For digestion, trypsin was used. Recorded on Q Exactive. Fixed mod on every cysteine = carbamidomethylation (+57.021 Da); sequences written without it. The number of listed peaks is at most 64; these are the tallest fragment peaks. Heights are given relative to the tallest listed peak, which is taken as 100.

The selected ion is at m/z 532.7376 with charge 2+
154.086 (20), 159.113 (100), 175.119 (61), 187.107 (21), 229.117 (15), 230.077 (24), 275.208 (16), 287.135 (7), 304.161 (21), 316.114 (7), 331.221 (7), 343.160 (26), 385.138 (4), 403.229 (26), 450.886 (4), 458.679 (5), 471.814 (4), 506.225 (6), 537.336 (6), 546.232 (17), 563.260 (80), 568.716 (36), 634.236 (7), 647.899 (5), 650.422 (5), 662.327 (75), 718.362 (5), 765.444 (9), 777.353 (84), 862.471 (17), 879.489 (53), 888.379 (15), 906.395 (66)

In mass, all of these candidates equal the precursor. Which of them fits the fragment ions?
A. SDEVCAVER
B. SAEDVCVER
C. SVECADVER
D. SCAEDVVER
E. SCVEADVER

Option B: SAEDVCVER. Count of matched b and y ions: 3 for A, 7 for B, 4 for C, 3 for D and 3 for E.

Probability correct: 0.99
Peak labels:
| m/z | ion |
|---|---|
| 175.119 | y1 |
| 229.117 | int(VE) |
| 287.135 | y2-NH3 |
| 304.161 | y2 |
| 316.114 | int(AED) |
| 385.138 | b4-H2O |
| 403.229 | y3 |
| 546.232 | y4-NH3 |
| 563.260 | y4 |
| 662.327 | y5 |
| 777.353 | y6 |
| 888.379 | y7-H2O |
| 906.395 | y7 |
Probably co-isolated: SVNDLYVKK/2 at m/z 533.30, with b2 187.107, y2 275.208, y4 537.336, y5 650.422, y6 765.444, y7 879.489